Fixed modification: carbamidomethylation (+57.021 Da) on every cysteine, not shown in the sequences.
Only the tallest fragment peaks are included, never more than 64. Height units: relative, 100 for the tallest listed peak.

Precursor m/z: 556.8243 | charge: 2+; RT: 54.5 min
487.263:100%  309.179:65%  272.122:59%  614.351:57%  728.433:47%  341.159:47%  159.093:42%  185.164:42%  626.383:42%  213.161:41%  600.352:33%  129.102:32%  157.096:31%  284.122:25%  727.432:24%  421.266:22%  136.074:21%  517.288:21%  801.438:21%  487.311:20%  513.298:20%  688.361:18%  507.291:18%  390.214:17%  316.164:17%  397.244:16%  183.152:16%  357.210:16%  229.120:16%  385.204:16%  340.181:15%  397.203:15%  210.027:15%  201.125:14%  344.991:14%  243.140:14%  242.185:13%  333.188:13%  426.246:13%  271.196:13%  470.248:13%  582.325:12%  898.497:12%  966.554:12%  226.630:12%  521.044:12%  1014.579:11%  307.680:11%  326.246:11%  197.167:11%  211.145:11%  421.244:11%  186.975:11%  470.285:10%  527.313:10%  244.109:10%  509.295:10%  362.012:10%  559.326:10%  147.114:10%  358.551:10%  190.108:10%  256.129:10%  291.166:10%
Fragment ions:
* 147.114 = y1 +K
* 333.188 = y2 +W
* 390.214 = y3 +G
* 487.263 = y4 +P
* 600.352 = y5 +L
* 728.433 = y6 +K
* 421.266 = y7^2+ +I
* 507.291 = y9^2+ +GD
* 157.096 = b2 +VG
* 272.122 = b3 +D
* 385.204 = b4 +I
* 513.298 = b5 +K
* 626.383 = b6 +L
* 966.554 = b9 +PGW
* 316.164 = y2-NH3
* 470.248 = y4-NH3
* 129.102 = a2
* 357.210 = a4
* 341.159 = int. PGW
* 159.093 = imm W
Likeliest peptide: VGDIKLPGWK
Estimated probability: 99%
Other contenders: nothing close
Mods: none
Chemical formula: C53H85N13O13
Precursor mass error: -4.4 ppm
Explained intensity: 44%
Backbone bonds with an ion: 9 of 9
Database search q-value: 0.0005
Species: Chlamydomonas reinhardtii
Order not shown by the fragments: none

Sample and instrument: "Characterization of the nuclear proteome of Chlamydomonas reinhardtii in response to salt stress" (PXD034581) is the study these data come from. Sample source (organism): Chlamydomonas reinhardtii. Sample conditions: strain: CC-503 cw92 mt+; material: cells; extract: nuclear proteins; medium: TAP medium; time: 24 h. Cleaved with trypsin. Mass spectrometer: maXis.